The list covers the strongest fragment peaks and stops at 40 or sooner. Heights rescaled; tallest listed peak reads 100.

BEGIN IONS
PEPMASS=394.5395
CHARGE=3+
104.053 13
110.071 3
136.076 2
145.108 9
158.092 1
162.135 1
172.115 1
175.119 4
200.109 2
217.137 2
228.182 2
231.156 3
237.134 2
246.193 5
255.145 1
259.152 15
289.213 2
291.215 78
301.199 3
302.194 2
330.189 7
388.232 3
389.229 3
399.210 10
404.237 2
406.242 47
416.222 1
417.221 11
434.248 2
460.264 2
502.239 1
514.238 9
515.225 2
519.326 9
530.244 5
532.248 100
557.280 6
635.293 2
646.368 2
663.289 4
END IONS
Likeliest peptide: [+144.1021]-NASDMIDK[+144.1021], probability 99%
Mods: an iTRAQ 4-plex tag on the N-terminus and an iTRAQ 4-plex tag on K8; Error: -2.9 ppm; Bonds covered: 7 of 7; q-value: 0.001; From protein: ATP synthase F(1) complex subunit gamma, mitochondrial (Atp5f1c, Q91VR2); Residues: 263-270; Species: Mus musculus; Residues the ladder does not order: none
Fragment ions: 104.05 imm. M; 145.11 cleaved tag; 231.16 a1; 259.15 b1; 291.22 y1; 302.19 a2; 330.19 b2; 388.23 y2-H2O; 389.23 a3; 399.21 b3-H2O; 406.24 y2; 417.22 b3; 514.24 b4-H2O; 515.23 b4-NH3; 519.33 y3; 532.25 b4; 635.29 a5; 663.29 b5

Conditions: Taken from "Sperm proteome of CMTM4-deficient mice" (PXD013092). organism=Mus musculus. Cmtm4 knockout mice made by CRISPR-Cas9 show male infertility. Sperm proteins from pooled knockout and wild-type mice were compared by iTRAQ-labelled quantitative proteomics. Conditions of this sample: material: sperm; itraq mix: Cmtm4 knockout and wild type. The enzyme used for digestion was trypsin. For these measurements the instrument was Q Exactive.